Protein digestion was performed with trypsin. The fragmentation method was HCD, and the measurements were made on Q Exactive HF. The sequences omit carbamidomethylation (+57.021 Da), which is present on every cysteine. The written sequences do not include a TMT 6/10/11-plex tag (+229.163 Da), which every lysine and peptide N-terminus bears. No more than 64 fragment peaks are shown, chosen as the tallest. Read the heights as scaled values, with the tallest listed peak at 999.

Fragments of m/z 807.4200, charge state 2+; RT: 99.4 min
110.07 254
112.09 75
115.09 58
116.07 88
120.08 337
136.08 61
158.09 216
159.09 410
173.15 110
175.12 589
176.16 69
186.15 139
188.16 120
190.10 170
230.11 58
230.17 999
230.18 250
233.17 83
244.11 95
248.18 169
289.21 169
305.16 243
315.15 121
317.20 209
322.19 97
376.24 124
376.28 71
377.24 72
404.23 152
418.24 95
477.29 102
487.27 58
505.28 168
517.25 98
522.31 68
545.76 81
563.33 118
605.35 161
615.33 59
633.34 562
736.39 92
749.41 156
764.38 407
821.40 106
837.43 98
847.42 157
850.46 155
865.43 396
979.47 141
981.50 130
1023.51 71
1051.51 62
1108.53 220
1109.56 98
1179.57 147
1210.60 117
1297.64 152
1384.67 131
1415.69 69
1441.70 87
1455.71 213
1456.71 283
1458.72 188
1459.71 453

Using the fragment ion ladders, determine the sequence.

Since the precursor at m/z 807.4200 has charge 2+, its neutral mass is 1612.825 Da.

y ions: C-terminus first, starting mass water plus a proton (19.018):
y1 175.12: +156.10 = R
y2 322.19: +147.07 = F
y 563.33: +241.14 = a gap, perhaps L/I + Q
y 749.41: +186.08 = W
y 850.46: +101.05 = T
y 981.50: +131.04 = M
y 1109.56: +128.06 = Q
y 1210.60: +101.04 = T
y 1297.64: +87.04 = S
Whole peptide (MH+) minus the last y ion: 316.19 = S with the terminal +229.16

b ions: N-terminus first, starting mass one proton (1.007):
b1 317.20: +316.19 = S with the terminal +229.16
b2 404.23: +87.03 = S
b3 505.28: +101.05 = T
b4 633.34: +128.06 = Q
b5 764.38: +131.04 = M
b6 865.43: +101.05 = T
b7 1051.51: +186.08 = W
b8 1108.53: +57.02 = G
b9 1179.57: +71.04 = A
What remains between the final b ion and the whole peptide (MH+, less water)? 416.25 = a gap, not read here

Given the precursor mass, the b ion at 1179.57 and the y ion at 322.19 break bonds that are 113.08 apart: L/I

The matching peptide is SSTQMTWGALFR; 1612.823 Da is its calculated mass. These steps cannot tell L from I.

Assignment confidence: 99%
Matched peaks:
- intact tag, 230.17
- y1, 175.12
- b4, 633.34
- imm W, 159.09
- b5, 764.38
- b6, 865.43
- imm F, 120.08
- y2-NH3, 305.16
- b8, 1108.53
- y1-NH3, 158.09
- b1, 317.20
- a1, 289.21
- b3, 505.28
- a4, 605.35
- b6-H2O, 847.42
- y6, 749.41
- y7, 850.46
- y11, 1297.64
- b2, 404.23
- b9, 1179.57
- y8, 981.50
- a2, 376.24
- int WGA, 315.15
- y5, 563.33
- y10, 1210.60
- a3, 477.29
- y9, 1109.56
- a6, 837.43
- y2, 322.19
- y3-NH3, 418.24
- int WG, 244.11
- a5, 736.39
- imm R-NH3, 112.09
- a7, 1023.51
- b7, 1051.51
- b4-H2O, 615.33
- int TQ, 230.11
- b3-H2O, 487.27